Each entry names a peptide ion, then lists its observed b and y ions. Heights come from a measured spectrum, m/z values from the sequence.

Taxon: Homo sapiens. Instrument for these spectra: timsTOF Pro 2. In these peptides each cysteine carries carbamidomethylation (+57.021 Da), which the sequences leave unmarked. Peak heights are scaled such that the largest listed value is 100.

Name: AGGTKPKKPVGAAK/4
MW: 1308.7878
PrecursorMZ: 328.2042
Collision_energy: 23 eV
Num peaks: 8
218.150 100 y2
289.187 31 y3
346.208 68 y4
445.277 46 y5
448.290 27 y9(2+)
542.330 74 y6
546.830 78 b12(2+)
670.425 17 y7

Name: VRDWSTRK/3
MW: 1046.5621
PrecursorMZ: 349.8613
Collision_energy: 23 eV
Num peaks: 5
371.204 100 b3
404.262 67 y3
491.294 44 y4
557.283 50 b4
792.400 35 y6

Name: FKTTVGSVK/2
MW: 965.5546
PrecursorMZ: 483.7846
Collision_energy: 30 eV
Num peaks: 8
276.171 11 b2
333.213 60 y3
390.235 14 y4
489.303 48 y5
590.351 47 y6
691.398 100 y7
721.388 11 b7
819.493 12 y8

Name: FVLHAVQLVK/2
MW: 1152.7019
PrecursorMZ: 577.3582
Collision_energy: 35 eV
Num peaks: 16
246.181 54 y2
247.144 77 b2
359.265 42 y3
360.228 9 b3
487.324 20 y4
497.287 40 b4
568.324 55 b5
586.392 21 y5
657.429 100 y6
667.393 97 b6
794.488 73 y7
795.451 43 b7
907.572 59 y8
908.535 62 b8
1006.641 24 y9
1007.604 36 b9